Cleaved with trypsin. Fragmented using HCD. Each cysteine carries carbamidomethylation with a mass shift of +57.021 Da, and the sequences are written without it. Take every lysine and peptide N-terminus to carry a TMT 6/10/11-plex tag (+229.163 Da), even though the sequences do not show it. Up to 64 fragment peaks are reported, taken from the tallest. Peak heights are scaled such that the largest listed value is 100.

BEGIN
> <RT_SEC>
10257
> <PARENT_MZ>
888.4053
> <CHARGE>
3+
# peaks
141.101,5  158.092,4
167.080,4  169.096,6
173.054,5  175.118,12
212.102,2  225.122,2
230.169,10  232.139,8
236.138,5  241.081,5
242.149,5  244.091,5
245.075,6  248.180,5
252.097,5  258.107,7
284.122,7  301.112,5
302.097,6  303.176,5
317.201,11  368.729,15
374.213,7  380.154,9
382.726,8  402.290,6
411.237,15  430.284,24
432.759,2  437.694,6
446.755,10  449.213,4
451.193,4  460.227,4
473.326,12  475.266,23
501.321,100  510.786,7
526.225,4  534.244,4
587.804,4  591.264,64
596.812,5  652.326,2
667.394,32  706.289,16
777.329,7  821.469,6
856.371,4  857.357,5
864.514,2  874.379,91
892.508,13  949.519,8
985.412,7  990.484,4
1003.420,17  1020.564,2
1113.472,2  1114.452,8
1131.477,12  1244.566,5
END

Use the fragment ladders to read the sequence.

The precursor appears at m/z 888.4053 with charge 3+; its neutral mass is 2662.194 Da.

Reading from the C-terminal end, the y series starts at water plus a proton (19.018):
y1 175.118: +156.100 = R
y2 232.139: +57.021 = G
y3 303.176: +71.037 = A
y4 374.213: +71.037 = A
y5 534.244: +160.031 = C(+57.02)
y6 591.264: +57.020 = G
y7 706.289: +115.025 = D
y8 777.329: +71.040 = A
y9 874.379: +97.050 = P
y10 1003.420: +129.041 = E
y11 1131.477: +128.057 = Q
y12 1244.566: +113.089 = L/I
Delta mass, final y ion to intact peptide (MH+): 1418.64 = a gap (residues unknown)

b fragments, read from the N-terminus, starting with one proton (1.007):
b1 317.201: +316.194 = S with the terminal +229.16
b2 430.284: +113.083 = L/I
b3 501.321: +71.037 = A
b 990.484: +489.163 = a gap (residues unknown)

Across the two ladders, b 990.484 to the complement of y 1244.566: 429.16 = a gap (residues unknown)

Sequence with mass gaps: SLA[gap 489.163][gap 429.16]LQEPADGCAAGR. L = Leu or Ile.

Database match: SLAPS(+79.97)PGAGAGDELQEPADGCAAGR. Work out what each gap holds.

PS(+79.97)PGA accounts for the 489.163 gap (calc. 489.162).
GAGDE accounts for the 429.16 gap (calc. 429.150).
Whole peptide: calculated 2662.190 Da, measured 2662.194.

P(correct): 0.99
Interpreted peaks: 175.118 y1; 232.139 y2; 303.176 y3; 374.213 y4; 534.244 y5; 591.264 y6; 706.289 y7; 777.329 y8; 874.379 y9; 437.694 y9(2+); 1003.420 y10; 1131.477 y11; 1244.566 y12; 317.201 b1; 430.284 b2; 501.321 b3; 990.484 b8; 158.092 y1-17; 856.371 y9-18; 857.357 y9-17; 985.412 y10-18; 1113.472 y11-18; 1114.452 y11-17; 667.394 b5-98; 821.469 b7-98; 892.508 b8-98; 949.519 b9-98; 1020.564 b10-98; 402.290 a2; 473.326 a3; 141.101 int AP-28; 169.096 int AP; 173.054 int GD; 242.149 int LQ; 244.091 int AGD; 245.075 int DE; 258.107 int QE; 284.122 int PAD; 301.112 int GAGD; 302.097 int GDE; 230.169 tag ion